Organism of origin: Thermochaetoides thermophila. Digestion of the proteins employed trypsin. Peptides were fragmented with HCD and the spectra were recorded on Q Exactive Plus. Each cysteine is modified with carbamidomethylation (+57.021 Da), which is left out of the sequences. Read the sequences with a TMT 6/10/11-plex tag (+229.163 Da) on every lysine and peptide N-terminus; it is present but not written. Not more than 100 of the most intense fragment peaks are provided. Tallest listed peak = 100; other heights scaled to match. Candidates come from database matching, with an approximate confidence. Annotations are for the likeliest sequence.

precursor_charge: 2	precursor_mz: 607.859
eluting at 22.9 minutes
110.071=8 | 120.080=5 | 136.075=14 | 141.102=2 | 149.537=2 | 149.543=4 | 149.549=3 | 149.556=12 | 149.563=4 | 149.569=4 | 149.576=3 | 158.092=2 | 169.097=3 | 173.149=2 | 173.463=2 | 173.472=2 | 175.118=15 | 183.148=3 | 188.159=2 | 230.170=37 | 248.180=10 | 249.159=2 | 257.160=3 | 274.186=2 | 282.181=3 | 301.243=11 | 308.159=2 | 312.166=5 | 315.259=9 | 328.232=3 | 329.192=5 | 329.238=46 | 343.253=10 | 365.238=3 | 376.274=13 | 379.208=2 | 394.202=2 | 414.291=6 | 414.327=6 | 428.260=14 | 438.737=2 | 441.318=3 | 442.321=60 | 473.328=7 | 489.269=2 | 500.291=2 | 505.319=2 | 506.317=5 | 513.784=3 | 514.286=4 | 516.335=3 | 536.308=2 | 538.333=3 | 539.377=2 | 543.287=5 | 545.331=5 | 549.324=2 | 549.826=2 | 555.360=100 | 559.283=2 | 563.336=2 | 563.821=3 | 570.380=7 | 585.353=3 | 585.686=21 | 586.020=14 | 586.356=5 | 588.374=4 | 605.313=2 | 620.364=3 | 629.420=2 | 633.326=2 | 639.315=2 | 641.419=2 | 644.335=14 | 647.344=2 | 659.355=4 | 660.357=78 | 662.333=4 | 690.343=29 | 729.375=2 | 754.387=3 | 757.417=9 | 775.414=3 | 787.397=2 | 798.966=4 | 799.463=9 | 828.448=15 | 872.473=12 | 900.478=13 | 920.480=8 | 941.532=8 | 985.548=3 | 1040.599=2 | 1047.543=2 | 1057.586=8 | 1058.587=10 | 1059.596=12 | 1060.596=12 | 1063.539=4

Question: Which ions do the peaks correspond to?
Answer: [(175.118, "y1"), (274.186, "y2"), (555.360, "y5"), (872.473, "y8"), (343.253, "b1"), (414.291, "b2"), (545.331, "b3"), (660.357, "b4"), (757.417, "b5"), (828.448, "b6"), (941.532, "b7"), (1040.599, "b8"), (158.092, "y1-NH3"), (257.160, "y2-NH3"), (538.333, "y5-NH3"), (315.259, "a1"), (282.181, "internal PAL"), (230.170, "intact tag")]

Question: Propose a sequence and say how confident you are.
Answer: IAMDPALVR (99%)

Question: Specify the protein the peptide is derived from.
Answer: NADH-ubiquinone oxidoreductase B15 subunit (CTHT_0024350, G0S5C8, Chaetomium thermophilum), residues 9 to 17.

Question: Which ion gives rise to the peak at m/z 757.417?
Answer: Ion b5 is the peak at m/z 757.417: the first 5 residues (IAMDP), charge 1+.

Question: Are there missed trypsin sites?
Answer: No.